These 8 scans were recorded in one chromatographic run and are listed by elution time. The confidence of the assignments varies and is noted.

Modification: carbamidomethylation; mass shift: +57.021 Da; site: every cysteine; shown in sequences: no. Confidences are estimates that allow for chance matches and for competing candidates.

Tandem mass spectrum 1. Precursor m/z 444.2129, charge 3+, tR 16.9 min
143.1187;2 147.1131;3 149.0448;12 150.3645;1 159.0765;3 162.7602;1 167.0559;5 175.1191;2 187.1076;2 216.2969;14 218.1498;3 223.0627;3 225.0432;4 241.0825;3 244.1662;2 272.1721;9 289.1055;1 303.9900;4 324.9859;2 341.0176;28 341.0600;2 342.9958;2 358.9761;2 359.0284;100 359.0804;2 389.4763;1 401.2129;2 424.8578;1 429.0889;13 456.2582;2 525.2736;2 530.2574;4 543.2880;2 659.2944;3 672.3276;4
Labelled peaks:
y1+ 175.1191
y2+ 272.1721
y3+ 401.2129
y4+ 530.2574
y5+ 659.2944
b4+ 456.2582
b5+ 543.2880
b6+ 672.3276
b5-H2O+ 525.2736
Plausible peptides: {"ERVASEEEEPR": "90%"}
Modifications: none
Chemical formula: C53H87N17O23
Explained intensity: 13%
Cleavages seen: 7 of 10

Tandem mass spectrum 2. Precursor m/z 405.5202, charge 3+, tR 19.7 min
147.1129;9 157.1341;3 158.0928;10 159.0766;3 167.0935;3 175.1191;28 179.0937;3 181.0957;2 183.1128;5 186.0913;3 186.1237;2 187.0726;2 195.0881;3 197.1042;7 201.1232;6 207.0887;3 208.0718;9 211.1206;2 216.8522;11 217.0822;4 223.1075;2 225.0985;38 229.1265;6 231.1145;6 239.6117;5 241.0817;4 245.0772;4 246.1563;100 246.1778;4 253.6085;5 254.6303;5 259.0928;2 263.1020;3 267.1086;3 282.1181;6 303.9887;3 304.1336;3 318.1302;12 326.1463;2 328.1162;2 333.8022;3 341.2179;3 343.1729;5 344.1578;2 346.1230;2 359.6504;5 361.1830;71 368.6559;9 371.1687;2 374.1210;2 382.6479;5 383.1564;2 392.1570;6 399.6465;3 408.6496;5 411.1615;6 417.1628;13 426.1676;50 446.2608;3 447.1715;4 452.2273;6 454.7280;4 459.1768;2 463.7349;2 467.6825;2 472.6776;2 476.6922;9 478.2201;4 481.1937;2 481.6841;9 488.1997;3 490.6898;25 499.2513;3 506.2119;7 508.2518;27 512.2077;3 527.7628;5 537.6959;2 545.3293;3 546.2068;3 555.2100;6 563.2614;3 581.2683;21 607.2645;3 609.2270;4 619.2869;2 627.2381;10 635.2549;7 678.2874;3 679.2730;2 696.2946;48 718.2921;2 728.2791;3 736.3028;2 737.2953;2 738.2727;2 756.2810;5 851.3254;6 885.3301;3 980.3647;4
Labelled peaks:
y1+ 147.1129
y4+ 446.2608
y5+ 545.3293
y8++ 463.7349
y9++ 499.2513
y10++ 527.7628
y8-H2O++ 454.7280
Plausible peptides: {"CGAEDHVEAVK": "90%"}
Modifications: only the fixed ones
Chemical formula: C49H79N15O19S
Explained intensity: 4%
Cleavages seen: 6 of 10

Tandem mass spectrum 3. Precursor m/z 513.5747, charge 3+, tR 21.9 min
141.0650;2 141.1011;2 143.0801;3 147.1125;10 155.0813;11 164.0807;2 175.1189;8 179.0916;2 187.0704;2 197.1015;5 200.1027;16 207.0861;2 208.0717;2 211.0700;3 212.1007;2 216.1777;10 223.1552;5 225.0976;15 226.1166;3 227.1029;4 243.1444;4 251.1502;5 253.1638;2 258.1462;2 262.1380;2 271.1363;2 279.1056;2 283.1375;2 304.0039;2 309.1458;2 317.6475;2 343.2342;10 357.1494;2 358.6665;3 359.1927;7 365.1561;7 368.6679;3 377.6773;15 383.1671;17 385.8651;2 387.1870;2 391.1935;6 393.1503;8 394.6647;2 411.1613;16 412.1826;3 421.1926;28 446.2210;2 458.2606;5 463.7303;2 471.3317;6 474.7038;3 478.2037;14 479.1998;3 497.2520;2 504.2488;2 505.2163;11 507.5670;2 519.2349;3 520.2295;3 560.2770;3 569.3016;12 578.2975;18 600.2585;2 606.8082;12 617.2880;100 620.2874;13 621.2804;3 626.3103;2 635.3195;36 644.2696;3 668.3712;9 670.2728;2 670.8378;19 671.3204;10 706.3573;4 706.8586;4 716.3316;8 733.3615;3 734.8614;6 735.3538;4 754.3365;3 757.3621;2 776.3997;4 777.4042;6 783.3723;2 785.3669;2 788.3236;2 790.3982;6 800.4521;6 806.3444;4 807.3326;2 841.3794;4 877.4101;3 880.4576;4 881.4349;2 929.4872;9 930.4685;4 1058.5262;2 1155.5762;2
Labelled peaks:
y1+ 147.1125
y4+ 519.2349
y5+ 620.2874
y6+ 733.3615
y7+ 790.3982
y8+ 877.4101
b5+ 478.2037
b9+ 806.3444
y2-H2O+ 258.1462
y3-NH3+ 387.1870
b7-H2O+ 644.2696
b9-H2O+ 788.3236
b9-H2O++ 394.6647
p-H2O+++ 507.5670
Plausible peptides: {"HEGPGPSSGITDQEK": "90%"}
Modifications: none
Chemical formula: C63H99N19O26
Explained intensity: 10%
Cleavages seen: 7 of 14
Likely also present: LRPSDVPDK (2+), giving y2+ 262.1380, y3+ 359.1927, y4+ 458.2606, b5+ 569.3016, b6+ 668.3712

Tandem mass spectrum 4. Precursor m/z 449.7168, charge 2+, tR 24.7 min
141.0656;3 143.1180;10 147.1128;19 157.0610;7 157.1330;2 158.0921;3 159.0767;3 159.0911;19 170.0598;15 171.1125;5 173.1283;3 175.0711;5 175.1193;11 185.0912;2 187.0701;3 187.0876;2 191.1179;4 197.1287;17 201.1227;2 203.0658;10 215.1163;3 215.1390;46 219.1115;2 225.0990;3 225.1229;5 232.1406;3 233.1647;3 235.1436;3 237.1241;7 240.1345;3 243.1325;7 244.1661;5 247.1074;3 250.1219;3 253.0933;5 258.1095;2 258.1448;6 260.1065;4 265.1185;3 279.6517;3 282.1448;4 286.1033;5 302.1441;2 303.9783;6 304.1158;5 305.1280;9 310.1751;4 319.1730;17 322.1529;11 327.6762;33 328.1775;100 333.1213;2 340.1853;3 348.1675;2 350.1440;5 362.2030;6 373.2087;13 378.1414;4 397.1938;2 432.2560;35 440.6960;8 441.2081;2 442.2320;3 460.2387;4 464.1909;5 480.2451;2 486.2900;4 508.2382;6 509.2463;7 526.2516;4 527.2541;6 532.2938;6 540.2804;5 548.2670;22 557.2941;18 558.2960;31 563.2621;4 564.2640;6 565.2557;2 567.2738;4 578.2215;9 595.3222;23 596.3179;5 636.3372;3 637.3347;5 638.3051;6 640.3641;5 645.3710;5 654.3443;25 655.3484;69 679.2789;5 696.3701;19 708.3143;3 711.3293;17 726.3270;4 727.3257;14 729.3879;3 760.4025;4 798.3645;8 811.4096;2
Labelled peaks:
y1+ 175.1193
y2+ 232.1406
y3+ 319.1730
y4+ 432.2560
y5+ 595.3222
y6+ 696.3701
b2+ 203.0658
b3+ 304.1158
y1-NH3+ 158.0921
y2-NH3+ 215.1163
y3-NH3+ 302.1441
y7-H2O++ 397.1938
b3-H2O+ 286.1033
a2+ 175.0711
p-NH3++ 441.2081
Plausible peptides: {"SDTYLSGR": "99%"}
Modifications: none
Chemical formula: C37H59N11O15
Explained intensity: 16%
Cleavages seen: 6 of 7
Likely also present: ELPPSPEK (2+), giving y1+ 147.1128, b2+ 243.1325, b3+ 340.1853, y3+ 373.2087, y4+ 460.2387, y5+ 557.2941, y6+ 654.3443

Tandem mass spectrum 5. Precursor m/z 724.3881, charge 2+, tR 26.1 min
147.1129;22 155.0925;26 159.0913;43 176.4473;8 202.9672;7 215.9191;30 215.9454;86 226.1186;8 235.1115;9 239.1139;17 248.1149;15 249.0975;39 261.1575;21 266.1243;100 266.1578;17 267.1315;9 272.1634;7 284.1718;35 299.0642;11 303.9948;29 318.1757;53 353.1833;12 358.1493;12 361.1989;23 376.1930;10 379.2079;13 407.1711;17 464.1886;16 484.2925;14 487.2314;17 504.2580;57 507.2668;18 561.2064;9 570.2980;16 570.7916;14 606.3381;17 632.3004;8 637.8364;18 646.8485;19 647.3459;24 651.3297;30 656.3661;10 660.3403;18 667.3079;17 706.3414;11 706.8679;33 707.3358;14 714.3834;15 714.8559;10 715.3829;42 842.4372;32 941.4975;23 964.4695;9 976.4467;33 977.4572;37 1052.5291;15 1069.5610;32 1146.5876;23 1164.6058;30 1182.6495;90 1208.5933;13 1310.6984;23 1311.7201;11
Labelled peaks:
y1+ 147.1129
y2+ 284.1718
y4+ 484.2925
y6+ 714.3834
y7+ 842.4372
y8+ 941.4975
y9+ 1069.5610
y10+ 1182.6495
y11+ 1310.6984
b2+ 266.1243
b3+ 379.2079
b4+ 507.2668
b5+ 606.3381
b8+ 964.4695
b10+ 1164.6058
b11++ 651.3297
y9-NH3+ 1052.5291
y11-H2O++ 646.8485
y11-NH3++ 647.3459
b2-H2O+ 248.1149
b2-NH3+ 249.0975
b3-H2O+ 361.1989
b10-H2O+ 1146.5876
p-H2O++ 715.3829
Plausible peptides: {"HQLQVQTESLHK": "99%"}
Modifications: none
Chemical formula: C62H102N20O20
Explained intensity: 47%
Cleavages seen: 9 of 11

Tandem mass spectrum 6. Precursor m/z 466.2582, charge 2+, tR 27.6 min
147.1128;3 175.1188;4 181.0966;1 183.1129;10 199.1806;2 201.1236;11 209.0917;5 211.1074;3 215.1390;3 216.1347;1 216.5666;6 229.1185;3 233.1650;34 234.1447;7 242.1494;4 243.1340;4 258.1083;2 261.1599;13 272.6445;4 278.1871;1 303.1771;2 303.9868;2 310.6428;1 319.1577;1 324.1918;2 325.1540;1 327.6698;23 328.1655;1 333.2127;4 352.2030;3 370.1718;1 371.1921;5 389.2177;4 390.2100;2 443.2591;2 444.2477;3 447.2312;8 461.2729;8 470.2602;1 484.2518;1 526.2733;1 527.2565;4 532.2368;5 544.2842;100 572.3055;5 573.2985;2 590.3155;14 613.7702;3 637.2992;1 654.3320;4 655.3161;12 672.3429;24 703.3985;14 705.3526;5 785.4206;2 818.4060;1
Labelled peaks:
y1+ 147.1128
y2+ 234.1447
y3+ 333.2127
y4+ 461.2729
y5+ 590.3155
y6+ 703.3985
y6++ 352.2030
b2+ 229.1185
y2-H2O+ 216.1347
y4-H2O+ 443.2591
y4-NH3+ 444.2477
y5-H2O+ 572.3055
b2-H2O+ 211.1074
b3-H2O+ 324.1918
a2+ 201.1236
int. LEQ 371.1921
int. VLEQ 470.2602
Plausible peptides: {"EVLEQVSK": "99%"}
Modifications: none
Chemical formula: C40H70N10O15
Explained intensity: 22%
Cleavages seen: 6 of 7
Likely also present: FLQPGSQR (2+), giving y1+ 175.1188, b2+ 261.1599, y2+ 303.1771, b3+ 389.2177, y3+ 390.2100, y4+ 447.2312, y5+ 544.2842, y6+ 672.3429

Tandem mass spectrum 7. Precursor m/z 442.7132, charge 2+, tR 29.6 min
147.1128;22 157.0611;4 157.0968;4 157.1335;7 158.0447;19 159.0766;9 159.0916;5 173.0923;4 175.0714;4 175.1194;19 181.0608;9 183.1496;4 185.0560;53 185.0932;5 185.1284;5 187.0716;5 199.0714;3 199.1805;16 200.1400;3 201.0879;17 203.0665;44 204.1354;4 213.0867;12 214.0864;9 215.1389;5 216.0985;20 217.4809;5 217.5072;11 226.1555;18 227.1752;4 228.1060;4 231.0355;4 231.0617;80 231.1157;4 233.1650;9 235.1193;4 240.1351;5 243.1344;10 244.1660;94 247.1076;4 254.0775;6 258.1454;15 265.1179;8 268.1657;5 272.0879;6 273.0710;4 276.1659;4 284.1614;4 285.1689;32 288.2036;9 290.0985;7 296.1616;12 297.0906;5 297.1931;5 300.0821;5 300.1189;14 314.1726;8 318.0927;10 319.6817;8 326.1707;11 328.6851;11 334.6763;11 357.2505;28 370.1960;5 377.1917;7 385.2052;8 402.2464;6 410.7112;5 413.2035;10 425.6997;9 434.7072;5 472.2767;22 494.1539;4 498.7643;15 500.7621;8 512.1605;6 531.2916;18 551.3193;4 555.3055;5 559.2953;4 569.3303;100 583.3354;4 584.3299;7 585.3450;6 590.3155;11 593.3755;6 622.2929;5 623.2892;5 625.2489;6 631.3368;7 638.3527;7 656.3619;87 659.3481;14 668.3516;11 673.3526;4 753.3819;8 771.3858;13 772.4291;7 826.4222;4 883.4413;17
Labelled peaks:
y1+ 147.1128
y5+ 590.3155
y6-CH4SO+ 673.3526
p-CH4SO++ 410.7112
Plausible peptides: {"FM(ox)LESNK": "75%"}
Likely also present: DDSPDLPK (2+), giving b2+ 231.0617, y2+ 244.1660, b3+ 318.0927, y3+ 357.2505, y4+ 472.2767, y5+ 569.3303, y6+ 656.3619, y7+ 771.3858

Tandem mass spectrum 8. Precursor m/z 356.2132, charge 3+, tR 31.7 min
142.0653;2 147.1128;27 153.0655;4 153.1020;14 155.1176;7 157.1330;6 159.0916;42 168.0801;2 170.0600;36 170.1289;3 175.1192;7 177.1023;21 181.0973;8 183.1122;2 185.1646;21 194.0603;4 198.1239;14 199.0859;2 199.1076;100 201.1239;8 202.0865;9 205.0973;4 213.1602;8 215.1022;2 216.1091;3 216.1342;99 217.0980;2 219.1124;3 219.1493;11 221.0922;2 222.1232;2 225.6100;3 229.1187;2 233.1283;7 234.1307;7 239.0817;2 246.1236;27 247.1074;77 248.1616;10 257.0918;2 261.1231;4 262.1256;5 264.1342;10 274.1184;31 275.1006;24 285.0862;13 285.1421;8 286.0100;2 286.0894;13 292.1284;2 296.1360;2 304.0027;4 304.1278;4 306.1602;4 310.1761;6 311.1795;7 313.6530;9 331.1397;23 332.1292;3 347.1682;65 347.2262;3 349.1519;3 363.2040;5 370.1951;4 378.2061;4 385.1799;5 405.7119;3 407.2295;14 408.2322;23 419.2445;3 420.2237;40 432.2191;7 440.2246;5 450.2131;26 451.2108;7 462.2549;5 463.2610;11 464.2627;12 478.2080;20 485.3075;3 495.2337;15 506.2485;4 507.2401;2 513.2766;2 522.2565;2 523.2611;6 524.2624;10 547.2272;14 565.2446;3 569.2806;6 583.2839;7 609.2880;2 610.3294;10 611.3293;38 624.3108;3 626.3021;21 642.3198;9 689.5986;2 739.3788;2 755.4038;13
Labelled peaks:
y1+ 147.1128
y2+ 248.1616
y4+ 513.2766
y5+ 642.3198
y6+ 755.4038
y6++ 378.2061
b2+ 213.1602
y5-H2O+ 624.3108
a2+ 185.1646
Plausible peptides: {"VLVLEQHTK": "90%"}
Modifications: none
Chemical formula: C48H83N13O14
Explained intensity: 8%
Cleavages seen: 6 of 8

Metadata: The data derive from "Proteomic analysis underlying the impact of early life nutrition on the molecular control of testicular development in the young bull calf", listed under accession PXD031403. Sample: Bos taurus. Experimental condition: material: testes parenchyma. Protein digestion was performed with trypsin. Instrument and fragmentation method: Q Exactive, HCD.